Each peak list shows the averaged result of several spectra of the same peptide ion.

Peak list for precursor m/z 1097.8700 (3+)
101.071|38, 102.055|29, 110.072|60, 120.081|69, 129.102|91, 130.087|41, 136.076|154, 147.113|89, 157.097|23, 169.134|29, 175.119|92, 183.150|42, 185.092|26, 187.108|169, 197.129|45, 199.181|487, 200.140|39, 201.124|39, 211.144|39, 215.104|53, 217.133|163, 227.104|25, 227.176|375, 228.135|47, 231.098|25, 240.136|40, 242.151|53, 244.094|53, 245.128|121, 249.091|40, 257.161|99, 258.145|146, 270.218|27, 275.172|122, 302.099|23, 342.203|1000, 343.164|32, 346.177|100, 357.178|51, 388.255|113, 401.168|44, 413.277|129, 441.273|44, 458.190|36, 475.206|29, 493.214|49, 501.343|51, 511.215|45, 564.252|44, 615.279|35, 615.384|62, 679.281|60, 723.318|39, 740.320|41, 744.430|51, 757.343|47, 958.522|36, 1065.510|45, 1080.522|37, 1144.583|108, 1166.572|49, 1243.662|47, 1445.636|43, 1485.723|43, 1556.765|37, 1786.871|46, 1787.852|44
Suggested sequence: LLDVPFTM[Oxidation]ADATTLTEAGYVGEDVENIIQK + a sodium ion in place of a proton (+21.982 Da) (site open), almost certain
Protein: ATP-dependent Clp protease ATP-binding subunit ClpX (clpX, P0A6H1); Residues: 135-164; Protein's organism: Escherichia coli
Marked peaks: {"101.071": "immonium Q", "102.055": "immonium E", "120.081": "immonium F", "129.102": "y1-H2O", "130.087": "y1-NH3", "136.076": "immonium Y", "147.113": "y1", "157.097": "internal-VG", "169.134": "internal-VP-CO", "187.108": "internal-DV-CO", "197.129": "internal-VP", "199.181": "a2", "200.140": "internal-NI-CO", "215.104": "internal-DV", "217.133": "internal-PF-CO", "227.176": "b2", "228.135": "internal-NI", "231.098": "internal-TE", "242.151": "internal-IQ", "244.094": "internal-EN", "245.128": "internal-PF", "249.091": "internal-TM[Oxidation]", "257.161": "y2-H2O", "258.145": "y2-NH3", "275.172": "y2", "342.203": "b3", "343.164": "internal-VEN", "346.177": "internal-PFT", "357.178": "internal-ENI", "388.255": "y3", "413.277": "a4", "441.273": "b4", "458.190": "internal-DVEN", "493.214": "internal-PFTM[Oxidation]", "501.343": "y4", "564.252": "internal-PFTM[Oxidation]A", "615.384": "y5", "679.281": "internal-PFTM[Oxidation]AD", "744.430": "y6", "958.522": "y8", "1166.572": "y10", "1485.723": "y13", "1556.765": "y14", "1786.871": "y16", "1787.852": "y16 iso1"}

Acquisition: The sample was prepared from Escherichia coli. Peptides were fragmented with HCD.